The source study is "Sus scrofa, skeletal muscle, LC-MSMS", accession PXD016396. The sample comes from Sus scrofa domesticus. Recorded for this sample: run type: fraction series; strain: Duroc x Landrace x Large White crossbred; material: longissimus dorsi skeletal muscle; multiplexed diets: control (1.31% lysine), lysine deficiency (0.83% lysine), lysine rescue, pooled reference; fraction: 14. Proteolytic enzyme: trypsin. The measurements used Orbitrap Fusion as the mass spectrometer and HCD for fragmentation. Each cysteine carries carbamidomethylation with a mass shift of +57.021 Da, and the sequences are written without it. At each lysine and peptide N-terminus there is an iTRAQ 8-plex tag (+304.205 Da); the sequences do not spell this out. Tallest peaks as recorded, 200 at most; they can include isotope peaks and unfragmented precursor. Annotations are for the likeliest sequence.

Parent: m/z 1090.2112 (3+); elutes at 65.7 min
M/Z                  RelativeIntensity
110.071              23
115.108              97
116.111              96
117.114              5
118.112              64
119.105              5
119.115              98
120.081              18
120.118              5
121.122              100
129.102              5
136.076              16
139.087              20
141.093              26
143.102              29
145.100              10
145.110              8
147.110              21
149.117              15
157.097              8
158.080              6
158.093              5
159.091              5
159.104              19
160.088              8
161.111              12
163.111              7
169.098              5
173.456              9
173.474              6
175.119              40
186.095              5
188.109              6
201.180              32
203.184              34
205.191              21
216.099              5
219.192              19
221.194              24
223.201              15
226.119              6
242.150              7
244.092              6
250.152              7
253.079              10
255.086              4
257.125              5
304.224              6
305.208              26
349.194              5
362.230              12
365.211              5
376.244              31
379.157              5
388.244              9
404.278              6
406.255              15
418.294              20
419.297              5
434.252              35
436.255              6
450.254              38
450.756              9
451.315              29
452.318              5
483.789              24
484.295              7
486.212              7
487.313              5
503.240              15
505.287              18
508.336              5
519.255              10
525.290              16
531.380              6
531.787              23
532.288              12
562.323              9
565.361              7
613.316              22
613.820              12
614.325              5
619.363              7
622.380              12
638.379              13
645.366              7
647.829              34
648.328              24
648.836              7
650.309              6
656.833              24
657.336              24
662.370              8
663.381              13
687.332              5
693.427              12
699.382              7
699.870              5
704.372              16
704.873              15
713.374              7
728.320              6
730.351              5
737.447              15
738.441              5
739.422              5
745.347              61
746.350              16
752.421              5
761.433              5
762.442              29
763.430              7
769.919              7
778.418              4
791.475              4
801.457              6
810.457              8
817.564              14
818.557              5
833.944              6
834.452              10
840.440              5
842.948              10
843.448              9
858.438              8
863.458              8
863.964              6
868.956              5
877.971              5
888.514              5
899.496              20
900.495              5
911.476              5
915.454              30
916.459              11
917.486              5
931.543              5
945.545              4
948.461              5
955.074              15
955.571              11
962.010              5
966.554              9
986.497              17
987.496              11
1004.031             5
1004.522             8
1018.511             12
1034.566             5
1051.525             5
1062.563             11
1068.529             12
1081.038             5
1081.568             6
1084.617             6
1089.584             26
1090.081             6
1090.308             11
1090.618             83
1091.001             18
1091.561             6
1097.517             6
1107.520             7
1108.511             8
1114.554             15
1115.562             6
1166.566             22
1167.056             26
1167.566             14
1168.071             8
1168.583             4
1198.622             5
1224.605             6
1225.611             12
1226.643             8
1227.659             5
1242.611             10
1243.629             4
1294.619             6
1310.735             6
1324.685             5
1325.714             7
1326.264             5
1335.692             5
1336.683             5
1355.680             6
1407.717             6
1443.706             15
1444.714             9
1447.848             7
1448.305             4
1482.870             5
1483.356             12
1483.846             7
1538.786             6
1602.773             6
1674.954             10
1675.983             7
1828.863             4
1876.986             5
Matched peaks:
121.12 reporter ion
119.12 reporter ion
115.11 reporter ion
116.11 reporter ion
118.11 reporter ion
745.35 y6
175.12 y1
450.25 b5²⁺
647.83 b8-H2O²⁺
376.24 b1
915.45 y8
762.44 b4
648.33 b8-H2O²⁺ iso1
656.83 b8²⁺
657.34 b8²⁺ iso1
531.79 b6²⁺
110.07 immonium H
613.32 b7²⁺
899.50 b5
986.50 y9
704.37 b9-H2O²⁺
746.35 y6 iso1
136.08 immonium Y
704.87 b9-H2O²⁺ iso1
1114.55 y10
663.38 b3
532.29 b6²⁺ iso1
613.82 b7²⁺ iso1
1225.61 b7
987.50 y9 iso1
1062.56 b6
916.46 y8 iso1
519.26 y4
834.45 b11²⁺ iso1
1242.61 y11
450.76 b5²⁺ iso1
562.32 b2
858.44 y7
242.15 internal AGL
645.37 b3-H2O
769.92 b10²⁺
713.37 b9²⁺
1355.68 y12
1097.52 y10-NH3
1407.72 b9-H2O
1115.56 y10 iso1
1294.62 y22-H2O²⁺
833.94 b11²⁺
1538.79 b24-H2O²⁺
1602.77 y14
1224.61 y11-H2O
728.32 y6-NH3
257.13 internal QAG
868.96 b12-NH3²⁺
614.33 b7²⁺ iso2
1034.57 a6
117.11 reporter ion
120.12 reporter ion
119.11 reporter ion
900.50 b5 iso1
948.46 b13-H2O²⁺
158.09 y1-NH3
159.09 immonium W
Likeliest peptide: AWTVHYYSLLQSCLQQAGLPETQDR (99%)
Mods: only the fixed ones
Elemental formula: C138[13C]7H222N39[15N]O44S
Mass error: -5.3 ppm